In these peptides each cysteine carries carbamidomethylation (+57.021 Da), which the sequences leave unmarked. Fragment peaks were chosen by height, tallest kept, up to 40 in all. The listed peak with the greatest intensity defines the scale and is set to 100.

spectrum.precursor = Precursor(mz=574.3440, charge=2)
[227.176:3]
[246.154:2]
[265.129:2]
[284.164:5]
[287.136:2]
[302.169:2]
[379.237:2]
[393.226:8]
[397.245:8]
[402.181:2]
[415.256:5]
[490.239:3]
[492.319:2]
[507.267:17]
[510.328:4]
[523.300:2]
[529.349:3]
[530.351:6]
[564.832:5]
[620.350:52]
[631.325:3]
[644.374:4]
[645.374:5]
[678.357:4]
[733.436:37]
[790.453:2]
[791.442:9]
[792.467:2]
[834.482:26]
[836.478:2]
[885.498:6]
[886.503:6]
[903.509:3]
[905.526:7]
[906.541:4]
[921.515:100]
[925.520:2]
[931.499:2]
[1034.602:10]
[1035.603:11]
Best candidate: LISTLINFAR (low); or LLSTLINFAR (low)
These differ only by I and L, which have the same mass.
Observed mass: 1146.673 Da
Assigned peaks, assuming the first: 246.154 -> y2, 393.226 -> y3, 507.267 -> y4, 620.350 -> y5, 733.436 -> y6, 834.482 -> y7, 921.515 -> y8, 1034.602 -> y9, 227.176 -> b2, 415.256 -> b4, 490.239 -> y4-NH3, 302.169 -> y5-NH3^2+, 903.509 -> y8-H2O, 397.245 -> b4-H2O, 510.328 -> b5-H2O, 885.498 -> b8-NH3, 886.503 -> b8-NH3 13C, 1035.603 -> y9 13C

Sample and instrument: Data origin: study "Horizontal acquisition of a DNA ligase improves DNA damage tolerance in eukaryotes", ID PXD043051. Source species: Adineta vaga. Experimental condition: material: whole animal soluble protein extract. Proteins were subjected to digestion with trypsin. Source instrument: timsTOF Pro.